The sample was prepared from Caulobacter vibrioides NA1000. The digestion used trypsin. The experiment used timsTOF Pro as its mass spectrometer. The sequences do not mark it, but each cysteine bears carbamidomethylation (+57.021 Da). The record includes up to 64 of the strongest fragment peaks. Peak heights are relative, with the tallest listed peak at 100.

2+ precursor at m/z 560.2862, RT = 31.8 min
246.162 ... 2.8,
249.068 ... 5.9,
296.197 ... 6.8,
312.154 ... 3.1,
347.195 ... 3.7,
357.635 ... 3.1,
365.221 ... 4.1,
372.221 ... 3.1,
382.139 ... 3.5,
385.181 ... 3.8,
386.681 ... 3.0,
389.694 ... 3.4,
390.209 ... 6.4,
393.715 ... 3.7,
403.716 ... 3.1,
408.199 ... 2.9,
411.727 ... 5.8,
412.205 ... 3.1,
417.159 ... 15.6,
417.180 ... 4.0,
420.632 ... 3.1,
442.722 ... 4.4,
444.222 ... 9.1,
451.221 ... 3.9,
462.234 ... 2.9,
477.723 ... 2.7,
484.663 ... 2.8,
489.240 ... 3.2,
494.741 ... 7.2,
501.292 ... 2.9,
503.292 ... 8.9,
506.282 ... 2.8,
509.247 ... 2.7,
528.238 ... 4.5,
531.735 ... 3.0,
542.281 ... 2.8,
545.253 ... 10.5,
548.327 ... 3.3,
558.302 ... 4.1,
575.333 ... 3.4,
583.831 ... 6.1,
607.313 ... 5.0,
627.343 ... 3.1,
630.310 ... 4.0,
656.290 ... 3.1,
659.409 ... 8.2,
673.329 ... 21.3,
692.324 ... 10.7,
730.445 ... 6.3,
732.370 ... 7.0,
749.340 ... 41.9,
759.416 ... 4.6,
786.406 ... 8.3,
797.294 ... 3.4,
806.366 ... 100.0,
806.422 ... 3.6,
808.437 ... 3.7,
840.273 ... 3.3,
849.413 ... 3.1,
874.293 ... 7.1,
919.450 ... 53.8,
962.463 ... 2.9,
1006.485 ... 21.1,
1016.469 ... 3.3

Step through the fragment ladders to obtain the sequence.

With m/z 560.2862 and charge 2+, the precursor has a neutral mass of 1118.558 Da.

y fragments, read from the C-terminus, starting with one water and one proton (19.018):
y2 249.068: +230.050 = possibly D + D
y4 417.159: +168.091 = a gap that could be A + P
y5 545.253: +128.094 = K
y6 692.324: +147.071 = F
y7 749.340: +57.016 = G
y8 806.366: +57.026 = G
y9 919.450: +113.084 = L/I
y10 1006.485: +87.035 = S
Last y ion to whole peptide (MH+): 113.08 = L/I

Reading, N- to C-terminus: LSLGGFK<gap 168.091><gap 230.050> (unresolved stretches are given as masses). I and L are not distinguished.

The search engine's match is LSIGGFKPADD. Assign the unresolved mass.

PA accounts for the 168.091 gap (calc. 168.090).
DD accounts for the 230.050 gap (calc. 230.054).
Calculated mass 1118.561 Da; observed 1118.558 Da.

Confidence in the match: 0.99
Annotated peaks: 249.068 y2 | 417.159 y4 | 545.253 y5 | 692.324 y6 | 749.340 y7 | 806.366 y8 | 919.450 y9 | 1006.485 y10 | 528.238 y5-17 | 451.221 y9-18^2 | 494.741 y10-18^2 | 296.197 b3-18 | 390.209 int GGFK